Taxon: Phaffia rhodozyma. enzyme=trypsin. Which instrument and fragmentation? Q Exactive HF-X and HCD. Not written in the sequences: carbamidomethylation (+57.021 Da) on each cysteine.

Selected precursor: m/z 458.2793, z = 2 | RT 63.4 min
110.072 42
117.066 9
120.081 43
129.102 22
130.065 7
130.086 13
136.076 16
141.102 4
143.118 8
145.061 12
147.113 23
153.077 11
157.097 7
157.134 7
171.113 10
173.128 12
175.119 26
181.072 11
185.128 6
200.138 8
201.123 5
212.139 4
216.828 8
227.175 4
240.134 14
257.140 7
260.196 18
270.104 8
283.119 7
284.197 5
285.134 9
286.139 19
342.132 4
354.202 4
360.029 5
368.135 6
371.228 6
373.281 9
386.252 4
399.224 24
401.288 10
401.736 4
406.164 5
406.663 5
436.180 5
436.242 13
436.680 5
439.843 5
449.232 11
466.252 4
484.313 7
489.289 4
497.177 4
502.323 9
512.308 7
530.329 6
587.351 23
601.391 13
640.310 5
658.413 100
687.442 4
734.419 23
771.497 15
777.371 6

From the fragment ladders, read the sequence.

Charge 2+ and m/z 458.2793 put the neutral mass of the precursor at 914.544 Da.

Beginning at water plus a proton (19.018), read the y ions from the C-terminus:
y1 147.113: +128.095 = K
y2 260.196: +113.083 = L/I
y3 373.281: +113.085 = L/I
y4 502.323: +129.042 = E
y5 601.391: +99.068 = V
y6 658.413: +57.022 = G
y7 771.497: +113.084 = L/I
Between the last y ion and the whole peptide (MH+): 144.05 = tentatively G + S, order unknown

These steps get as far as (144.05 Da)LGVELLK, leaving the gaps open. Read L as L or I.

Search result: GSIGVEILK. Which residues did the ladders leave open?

Gap 144.05 -> GS (144.053)
The whole peptide comes to 914.544 Da, against 914.544 measured.

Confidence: confident, 99%
Interpreted peaks: 658.413 = y6 | 399.224 = internal IGVE | 147.113 = y1 | 129.102 = y1-H2O | 286.139 = internal GVE | 260.196 = y2 | 771.497 = y7 | 240.134 = b3-H2O | 601.391 = y5 | 130.086 = y1-NH3 | 145.061 = b2 | 117.066 = a2 | 373.281 = y3 | 502.323 = y4 | 484.313 = y4-H2O | 386.252 = y7²⁺